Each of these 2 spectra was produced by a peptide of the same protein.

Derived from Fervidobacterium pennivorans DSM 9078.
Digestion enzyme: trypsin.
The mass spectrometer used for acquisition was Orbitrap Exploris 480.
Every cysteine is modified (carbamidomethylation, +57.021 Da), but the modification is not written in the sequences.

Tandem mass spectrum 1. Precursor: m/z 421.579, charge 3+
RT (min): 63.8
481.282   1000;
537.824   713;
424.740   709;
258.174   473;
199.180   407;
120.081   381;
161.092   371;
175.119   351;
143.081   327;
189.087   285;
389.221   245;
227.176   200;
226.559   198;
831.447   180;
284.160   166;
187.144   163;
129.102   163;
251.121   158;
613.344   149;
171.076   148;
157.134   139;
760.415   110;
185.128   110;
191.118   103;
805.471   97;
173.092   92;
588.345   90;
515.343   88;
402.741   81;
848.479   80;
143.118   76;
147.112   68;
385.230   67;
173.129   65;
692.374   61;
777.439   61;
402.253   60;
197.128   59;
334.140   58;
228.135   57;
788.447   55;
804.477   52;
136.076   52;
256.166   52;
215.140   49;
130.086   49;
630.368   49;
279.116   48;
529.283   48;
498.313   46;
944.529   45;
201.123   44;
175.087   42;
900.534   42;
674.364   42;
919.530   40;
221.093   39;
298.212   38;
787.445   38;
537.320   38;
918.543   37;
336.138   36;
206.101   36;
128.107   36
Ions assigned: 120.081 = immonium F, 157.134 = internal LA-CO, 161.092 = a2, 171.076 = b2-H2O, 175.119 = y1, 185.128 = internal LA, 187.144 = internal TL-CO, 189.087 = b2, 197.128 = internal TL-H2O, 199.180 = internal LL-CO, 215.140 = internal TL, 227.176 = internal LL, 258.174 = y4++, 284.160 = b3-H2O, 298.212 = internal LLA, 334.140 = internal AFD, 385.230 = y3-NH3, 389.221 = y6++, 402.253 = y3, 424.740 = y7++, 481.282 = y8++, 498.313 = y4-NH3, 515.343 = y4, 537.824 = y9++, 588.345 = y10++, 613.344 = y5-NH3, 630.368 = y5, 760.415 = y6-NH3, 777.439 = y6, 831.447 = y7-NH3, 848.479 = y7, 944.529 = y8-NH3
Proposed peptide: STLLAFDIARR
Reliability: very high

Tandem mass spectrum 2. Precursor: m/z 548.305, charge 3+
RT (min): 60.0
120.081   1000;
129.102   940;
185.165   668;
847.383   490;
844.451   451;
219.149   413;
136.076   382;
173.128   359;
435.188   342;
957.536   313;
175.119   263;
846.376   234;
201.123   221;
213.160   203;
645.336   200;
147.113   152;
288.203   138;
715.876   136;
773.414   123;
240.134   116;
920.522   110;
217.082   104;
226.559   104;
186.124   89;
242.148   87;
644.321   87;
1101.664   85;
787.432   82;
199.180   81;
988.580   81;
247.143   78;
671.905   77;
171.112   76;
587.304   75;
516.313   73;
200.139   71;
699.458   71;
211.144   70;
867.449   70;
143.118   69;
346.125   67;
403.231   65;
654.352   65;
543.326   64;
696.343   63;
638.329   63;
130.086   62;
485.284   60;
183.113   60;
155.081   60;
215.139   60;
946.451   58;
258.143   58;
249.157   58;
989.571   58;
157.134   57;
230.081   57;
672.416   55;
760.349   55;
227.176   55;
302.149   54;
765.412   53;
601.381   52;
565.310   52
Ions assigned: 175.119 = y1, 185.165 = a2, 213.160 = b2, 346.125 = internal TDE, 403.231 = y3, 516.313 = y4, 715.876 = y12++, 765.412 = y13++, 773.414 = y6, 844.451 = y7, 957.536 = y8
Proposed peptide: LVTDEKIAQELVER
Reliability: very high

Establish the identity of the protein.
CinA-like protein (Ferpe_1812, H9UEC2).

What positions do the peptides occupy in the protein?
LVTDEKIAQELVER (90-103), STLLAFDIARR (391-401).

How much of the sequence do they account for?
25 of 415 residues; coverage 6%.